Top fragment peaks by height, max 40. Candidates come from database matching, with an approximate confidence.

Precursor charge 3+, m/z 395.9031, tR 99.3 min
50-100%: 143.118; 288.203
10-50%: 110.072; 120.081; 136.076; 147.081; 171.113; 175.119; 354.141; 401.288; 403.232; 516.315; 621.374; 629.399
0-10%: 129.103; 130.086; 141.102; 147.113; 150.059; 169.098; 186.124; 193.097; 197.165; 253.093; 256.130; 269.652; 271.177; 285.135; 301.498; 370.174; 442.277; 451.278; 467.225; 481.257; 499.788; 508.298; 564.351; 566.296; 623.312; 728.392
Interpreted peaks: y1 +R at 175.119 | y2 +I at 288.203 | y3 +D at 403.232 | y4 +L at 516.315 | y5 +L at 629.399 | y7^2 +SK[Carbamidomethyl] at 451.278 | y8^2 +N at 508.298 | b2 +GL at 171.113 | y2-NH3 at 271.177 | y8-NH3^2 at 499.788 | a2 at 143.118
Proposed peptide: GLNSK[Carbamidomethyl]LLDIR (0.75)
Observed mass: 1184.687 Da

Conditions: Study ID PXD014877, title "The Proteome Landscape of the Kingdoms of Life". Sample conditions: organism: Gallus gallus; fraction: high-pH fraction 7. Peptides were generated by digestion with trypsin. Acquired on Q Exactive with HCD.